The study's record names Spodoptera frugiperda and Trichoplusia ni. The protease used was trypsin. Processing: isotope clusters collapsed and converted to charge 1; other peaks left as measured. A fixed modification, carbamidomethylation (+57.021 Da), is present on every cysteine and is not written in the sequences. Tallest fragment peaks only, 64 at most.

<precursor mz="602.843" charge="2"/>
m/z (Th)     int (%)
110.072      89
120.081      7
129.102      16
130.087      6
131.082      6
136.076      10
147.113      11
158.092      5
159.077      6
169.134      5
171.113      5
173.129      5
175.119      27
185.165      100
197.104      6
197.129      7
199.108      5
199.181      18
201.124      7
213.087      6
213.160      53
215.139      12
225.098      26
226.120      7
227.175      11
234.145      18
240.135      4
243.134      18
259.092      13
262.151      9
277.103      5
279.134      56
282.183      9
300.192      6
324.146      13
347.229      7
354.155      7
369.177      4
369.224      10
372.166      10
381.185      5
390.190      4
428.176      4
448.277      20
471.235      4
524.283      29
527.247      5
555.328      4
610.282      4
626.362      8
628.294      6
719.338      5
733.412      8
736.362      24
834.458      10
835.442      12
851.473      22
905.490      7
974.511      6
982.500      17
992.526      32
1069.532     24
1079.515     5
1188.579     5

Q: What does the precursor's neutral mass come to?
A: By the relation M = (m/z − 1.00728) × 2, M is 1203.671 Da.

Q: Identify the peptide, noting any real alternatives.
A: {"VLSATEGVTISK": "very strong"}

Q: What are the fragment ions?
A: 129.102 is y(1)-H2O, 130.087 is y(1)-NH3, 147.113 is y(1), 185.165 is a(2), 213.160 is b(2), 234.145 is y(2), 282.183 is b(3)-H2O, 300.192 is b(3), 347.229 is y(3), 448.277 is y(4), 733.412 is y(7), 834.458 is y(8), 905.490 is y(9), 974.511 is y(10)-H2O, 992.526 is y(10)